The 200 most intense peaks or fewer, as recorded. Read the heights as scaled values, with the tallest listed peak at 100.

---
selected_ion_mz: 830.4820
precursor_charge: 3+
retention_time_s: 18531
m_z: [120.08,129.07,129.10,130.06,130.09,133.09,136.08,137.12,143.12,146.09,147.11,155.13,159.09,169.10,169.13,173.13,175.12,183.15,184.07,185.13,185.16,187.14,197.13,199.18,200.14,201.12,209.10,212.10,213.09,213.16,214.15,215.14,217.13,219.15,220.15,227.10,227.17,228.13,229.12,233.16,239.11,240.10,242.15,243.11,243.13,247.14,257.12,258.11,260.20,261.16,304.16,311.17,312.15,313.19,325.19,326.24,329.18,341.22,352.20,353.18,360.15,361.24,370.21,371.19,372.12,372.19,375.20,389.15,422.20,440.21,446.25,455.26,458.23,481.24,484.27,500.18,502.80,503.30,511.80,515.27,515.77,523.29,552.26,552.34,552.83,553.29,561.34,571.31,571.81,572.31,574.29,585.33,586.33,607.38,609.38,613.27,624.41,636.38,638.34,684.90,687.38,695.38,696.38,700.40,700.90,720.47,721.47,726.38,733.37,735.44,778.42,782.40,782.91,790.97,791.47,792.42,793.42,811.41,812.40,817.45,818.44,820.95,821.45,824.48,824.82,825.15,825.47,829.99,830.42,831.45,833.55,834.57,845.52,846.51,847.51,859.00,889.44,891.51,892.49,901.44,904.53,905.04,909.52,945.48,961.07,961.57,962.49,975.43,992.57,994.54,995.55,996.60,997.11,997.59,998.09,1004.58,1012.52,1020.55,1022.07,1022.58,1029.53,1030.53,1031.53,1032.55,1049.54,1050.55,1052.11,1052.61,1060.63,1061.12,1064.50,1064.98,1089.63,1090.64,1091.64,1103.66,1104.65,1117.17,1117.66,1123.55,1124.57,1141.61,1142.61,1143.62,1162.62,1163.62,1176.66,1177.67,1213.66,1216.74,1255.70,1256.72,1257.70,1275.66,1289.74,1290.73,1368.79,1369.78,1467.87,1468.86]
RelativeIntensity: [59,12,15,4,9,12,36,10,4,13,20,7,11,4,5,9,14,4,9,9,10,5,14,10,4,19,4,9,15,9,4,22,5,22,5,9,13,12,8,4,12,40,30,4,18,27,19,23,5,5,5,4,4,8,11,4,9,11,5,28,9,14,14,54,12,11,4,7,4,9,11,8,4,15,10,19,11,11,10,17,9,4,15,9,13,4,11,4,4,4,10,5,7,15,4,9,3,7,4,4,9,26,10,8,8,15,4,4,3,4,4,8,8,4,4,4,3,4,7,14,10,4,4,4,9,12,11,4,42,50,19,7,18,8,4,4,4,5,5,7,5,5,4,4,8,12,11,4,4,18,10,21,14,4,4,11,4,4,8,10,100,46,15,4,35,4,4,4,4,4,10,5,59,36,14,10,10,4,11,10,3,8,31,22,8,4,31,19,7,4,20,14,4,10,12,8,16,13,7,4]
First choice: QQLQALNLLVILLPDANRDTLK [90%]
Mods: none | Elemental formula: C111H193N31O33 | Theoretical neutral mass: 2488.4377 Da | Cleavages seen: 14 of 21 | Source protein: Rho GTPase-activating protein 18 (ARHGAP18, Q8N392) | Residues: 434-455 | Organism: Homo sapiens | Neutral mass: 2488.424 Da
Fragment ions: 129.10 y1-H2O, 130.09 y1-NH3, 147.11 y1, 239.11 b2-H2O, 240.10 b2-NH3, 257.12 b2, 260.20 y2, 313.19 internal LQA, 326.24 internal LLV, 341.22 internal LNL, 352.20 b3-H2O, 353.18 b3-NH3, 361.24 y3, 370.21 b3, 458.23 y8-NH3++, 481.24 b4-NH3, 515.27 y9++, 515.77 y9++ M+1, 684.90 y12++, 778.42 b7-H2O, 790.97 y14++, 791.47 y14++ M+1, 817.45 y7, 824.48 p-H2O+++, 824.82 p-H2O+++ M+1, 825.15 p-H2O+++ M+2, 891.51 b8-H2O, 892.49 b8-NH3, 904.53 y16++, 905.04 y16++ M+1, 909.52 b8, 961.07 y17++, 961.57 y17++ M+1, 996.60 y18++, 1004.58 b9-H2O, 1029.53 y9, 1030.53 y9 M+1, 1031.53 y9 M+2, 1052.11 y19-NH3++, 1052.61 y19-NH3++ M+1, 1060.63 y19++, 1061.12 y19++ M+1, 1103.66 b10-H2O, 1117.17 y20++, 1142.61 y10, 1143.62 y10 M+1, 1216.74 b11-H2O, 1255.70 y11, 1368.79 y12, 1369.78 y12 M+1

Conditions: Species: Homo sapiens. Experimental condition: material: cells. Digestion protease: trypsin. Peptides were fragmented with HCD.